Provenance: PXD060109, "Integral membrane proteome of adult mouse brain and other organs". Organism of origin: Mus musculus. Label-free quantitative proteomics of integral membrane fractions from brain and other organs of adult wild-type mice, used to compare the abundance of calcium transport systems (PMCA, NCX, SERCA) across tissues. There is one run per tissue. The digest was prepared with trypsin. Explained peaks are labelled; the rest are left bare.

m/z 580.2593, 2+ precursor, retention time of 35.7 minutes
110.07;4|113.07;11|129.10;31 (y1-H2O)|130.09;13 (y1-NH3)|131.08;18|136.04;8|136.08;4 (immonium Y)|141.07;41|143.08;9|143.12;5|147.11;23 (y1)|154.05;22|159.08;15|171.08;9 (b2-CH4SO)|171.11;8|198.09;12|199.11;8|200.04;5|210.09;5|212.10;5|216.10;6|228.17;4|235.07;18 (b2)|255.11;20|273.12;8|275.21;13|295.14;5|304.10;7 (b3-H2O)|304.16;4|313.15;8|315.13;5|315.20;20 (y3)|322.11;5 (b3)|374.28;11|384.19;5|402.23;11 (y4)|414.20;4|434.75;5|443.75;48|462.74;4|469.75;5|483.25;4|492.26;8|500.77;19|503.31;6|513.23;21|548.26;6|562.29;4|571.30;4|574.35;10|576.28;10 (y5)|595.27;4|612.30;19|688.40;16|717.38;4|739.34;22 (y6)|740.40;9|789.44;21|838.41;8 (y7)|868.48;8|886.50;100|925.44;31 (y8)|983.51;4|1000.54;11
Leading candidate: SM[+15.9949]SVYC[+71.0371]SPAK
Assignment confidence: fairly high
Modifications: oxidation on M2 and propionamide on C6
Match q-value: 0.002
Source protein: Sarcoplasmic/endoplasmic reticulum calcium ATPase 1 (Atp2a1, Q8R429)
Location: 493-502
Observed mass: 1158.504 Da
Residues the ladder does not order: S1-M2, P8-A9